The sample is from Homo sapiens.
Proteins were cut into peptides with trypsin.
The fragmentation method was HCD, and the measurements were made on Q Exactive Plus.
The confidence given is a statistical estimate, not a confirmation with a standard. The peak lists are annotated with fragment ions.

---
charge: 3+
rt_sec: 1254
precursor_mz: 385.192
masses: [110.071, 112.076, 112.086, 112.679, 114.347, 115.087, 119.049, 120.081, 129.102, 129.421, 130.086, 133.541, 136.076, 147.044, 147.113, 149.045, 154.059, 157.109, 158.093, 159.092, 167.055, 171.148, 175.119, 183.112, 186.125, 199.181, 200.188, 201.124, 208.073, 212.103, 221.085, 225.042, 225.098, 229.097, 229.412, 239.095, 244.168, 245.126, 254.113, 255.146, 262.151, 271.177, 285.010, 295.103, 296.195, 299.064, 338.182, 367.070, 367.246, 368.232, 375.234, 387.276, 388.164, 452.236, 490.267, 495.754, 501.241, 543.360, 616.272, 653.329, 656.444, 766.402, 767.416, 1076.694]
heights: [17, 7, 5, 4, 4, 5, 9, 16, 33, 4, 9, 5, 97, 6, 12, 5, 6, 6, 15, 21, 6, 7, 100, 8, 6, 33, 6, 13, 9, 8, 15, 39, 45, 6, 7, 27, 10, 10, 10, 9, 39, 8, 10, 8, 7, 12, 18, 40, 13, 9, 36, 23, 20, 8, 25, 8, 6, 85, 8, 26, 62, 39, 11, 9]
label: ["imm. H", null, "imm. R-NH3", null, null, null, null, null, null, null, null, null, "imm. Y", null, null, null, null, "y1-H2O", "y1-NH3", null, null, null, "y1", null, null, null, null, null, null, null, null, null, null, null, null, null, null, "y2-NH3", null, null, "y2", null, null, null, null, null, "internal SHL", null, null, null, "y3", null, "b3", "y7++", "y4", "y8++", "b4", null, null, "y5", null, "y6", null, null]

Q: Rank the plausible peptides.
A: YSHLYDLSR
Reliability: firm, 99%

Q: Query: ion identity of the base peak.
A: Peak at m/z 175.119, assigned y1: the last residue (R), charge 1+.